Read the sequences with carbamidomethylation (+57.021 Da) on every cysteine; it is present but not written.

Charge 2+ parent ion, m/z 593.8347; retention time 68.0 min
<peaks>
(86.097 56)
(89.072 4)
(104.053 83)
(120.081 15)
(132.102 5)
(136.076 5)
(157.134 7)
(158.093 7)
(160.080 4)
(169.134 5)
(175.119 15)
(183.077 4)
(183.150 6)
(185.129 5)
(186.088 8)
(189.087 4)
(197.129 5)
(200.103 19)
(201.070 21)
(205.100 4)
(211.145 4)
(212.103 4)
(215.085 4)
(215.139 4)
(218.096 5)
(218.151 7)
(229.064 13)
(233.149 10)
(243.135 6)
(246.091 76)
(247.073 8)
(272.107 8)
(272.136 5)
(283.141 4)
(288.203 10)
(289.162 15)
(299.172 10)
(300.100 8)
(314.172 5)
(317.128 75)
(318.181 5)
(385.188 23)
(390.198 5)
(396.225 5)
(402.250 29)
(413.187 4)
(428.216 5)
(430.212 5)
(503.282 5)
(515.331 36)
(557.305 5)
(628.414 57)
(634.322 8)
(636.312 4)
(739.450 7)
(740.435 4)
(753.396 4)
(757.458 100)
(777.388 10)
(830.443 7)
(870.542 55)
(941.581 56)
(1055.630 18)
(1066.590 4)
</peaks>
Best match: MNALELLLNR (confidence 0.99)
Formula: C51H91N15O15S; Mass error: +0.7 ppm; Explained intensity: 76%; Protein: Putative NAD(P)H nitroreductase (GPY51_02340, A0A6L9JFI4); Protein positions: 1-10; Taxon: Photorhabdus laumondii; Stretches of unproven order: none
Interpreted peaks:
86.097,immonium L/I
104.053,immonium M
157.134,int AL-CO
158.093,y1-NH3
175.119,y1
185.129,int AL
186.088,int NA
215.139,int LE-CO
218.096,a2
229.064,b2-NH3
243.135,int LE
246.091,b2
272.136,y2-NH3
289.162,y2
299.172,int NAL
300.100,b3-NH3
314.172,int ALE
317.128,b3
402.250,y3
413.187,b4-NH3
428.216,int NALE
430.212,b4
515.331,y4
628.414,y5
739.450,y6-H2O
740.435,y6-NH3
757.458,y6
870.542,y7
941.581,y8
1055.630,y9

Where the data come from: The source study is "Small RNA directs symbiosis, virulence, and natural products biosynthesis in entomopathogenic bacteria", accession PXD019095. Sample organism: Photorhabdus laumondii. Protease used: trypsin. MS used: Q Exactive.